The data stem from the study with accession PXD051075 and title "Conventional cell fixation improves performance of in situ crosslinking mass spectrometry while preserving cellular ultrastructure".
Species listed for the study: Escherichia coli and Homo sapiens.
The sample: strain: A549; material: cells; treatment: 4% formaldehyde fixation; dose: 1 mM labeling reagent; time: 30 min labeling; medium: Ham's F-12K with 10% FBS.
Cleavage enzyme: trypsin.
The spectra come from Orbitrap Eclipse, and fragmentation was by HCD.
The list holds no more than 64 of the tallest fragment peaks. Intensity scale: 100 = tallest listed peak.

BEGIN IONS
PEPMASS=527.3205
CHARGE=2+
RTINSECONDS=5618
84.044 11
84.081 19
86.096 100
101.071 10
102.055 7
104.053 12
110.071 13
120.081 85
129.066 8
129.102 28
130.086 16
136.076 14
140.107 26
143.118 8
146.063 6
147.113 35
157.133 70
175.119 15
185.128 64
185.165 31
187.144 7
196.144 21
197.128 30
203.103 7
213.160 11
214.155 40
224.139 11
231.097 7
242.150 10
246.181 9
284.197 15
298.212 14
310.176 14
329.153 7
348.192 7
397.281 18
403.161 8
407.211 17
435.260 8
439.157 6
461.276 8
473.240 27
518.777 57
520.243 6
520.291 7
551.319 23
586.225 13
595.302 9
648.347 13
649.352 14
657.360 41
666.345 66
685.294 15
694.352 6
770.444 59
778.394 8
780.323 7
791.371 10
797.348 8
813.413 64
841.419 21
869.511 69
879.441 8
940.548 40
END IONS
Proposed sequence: LAVLK(+56.03)YYK
Conf.: 0.90
Chemical formula: C53H84N10O12 | Calculated mass: 1052.6270 Da | Mass error: -0.5 ppm | Matched intensity: 49% | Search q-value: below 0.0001 | Measured neutral mass: 1052.626 Da | Order taken from the database: none
Interpreted peaks: 147.113 is y1; 310.176 is y2; 473.240 is y3; 657.360 is y4; 770.444 is y5; 869.511 is y6; 435.260 is y6++; 940.548 is y7; 185.128 is b2; 284.197 is b3; 397.281 is b4; 129.102 is y1-H2O; 130.086 is y1-NH3; 157.133 is a2; 185.165 is int(VL-CO); 213.160 is int(VL); 298.212 is int(LK(+56.03)); 348.192 is int(K(+56.03)Y); 461.276 is int(LK(+56.03)Y); 84.081 is immonium K-NH3; 86.096 is immonium L/I; 136.076 is immonium Y